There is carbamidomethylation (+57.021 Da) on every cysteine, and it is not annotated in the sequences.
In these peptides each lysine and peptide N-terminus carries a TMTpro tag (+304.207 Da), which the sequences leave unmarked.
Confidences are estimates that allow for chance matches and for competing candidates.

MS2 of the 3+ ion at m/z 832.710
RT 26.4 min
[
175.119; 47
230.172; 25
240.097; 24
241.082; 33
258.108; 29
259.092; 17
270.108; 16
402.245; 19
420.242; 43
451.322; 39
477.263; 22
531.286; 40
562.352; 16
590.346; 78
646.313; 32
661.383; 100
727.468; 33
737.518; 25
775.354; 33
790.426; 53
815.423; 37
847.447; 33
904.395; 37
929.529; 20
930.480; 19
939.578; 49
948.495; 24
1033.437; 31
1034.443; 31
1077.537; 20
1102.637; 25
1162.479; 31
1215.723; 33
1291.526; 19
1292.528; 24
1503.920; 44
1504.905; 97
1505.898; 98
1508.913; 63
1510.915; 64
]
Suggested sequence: N[Deamidated]GLAEGTEQEEEEEDEQVR [0.99]
Backbone bonds with an ion: 17 of 18; Protein: N-alpha-acetyltransferase 30 (NAA30, Q147X3); Organism: Homo sapiens; Observed mass: 2495.108 Da; Stretches of unproven order: Q17-V18
Labelled peaks:
- 175.119: y(1) +R
- 402.245: y(3) +QV
- 531.286: y(4) +E
- 646.313: y(5) +D
- 775.354: y(6) +E
- 904.395: y(7) +E
- 1033.437: y(8) +E
- 1162.479: y(9) +E
- 1291.526: y(10) +E
- 420.242: b(1) +N[Deamidated]
- 477.263: b(2) +G
- 590.346: b(3) +L
- 661.383: b(4) +A
- 790.426: b(5) +E
- 847.447: b(6) +G
- 948.495: b(7) +T
- 1077.537: b(8) +E
- 930.480: b(7)-H2O
- 562.352: a(3)
- 240.097: EQ-H2O internal
- 241.082: EE-H2O internal
- 258.108: EQ internal
- 259.092: EE internal
- 1034.443: y(8) isotope
- 1292.528: y(10) isotope

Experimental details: Organism(s): Homo sapiens. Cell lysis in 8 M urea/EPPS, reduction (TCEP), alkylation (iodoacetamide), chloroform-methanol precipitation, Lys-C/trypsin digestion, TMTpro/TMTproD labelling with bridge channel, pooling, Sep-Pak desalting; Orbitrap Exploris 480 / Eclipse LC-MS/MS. Sample conditions: material: cells. The digest was prepared with trypsin. Fragmentation was carried out by HCD.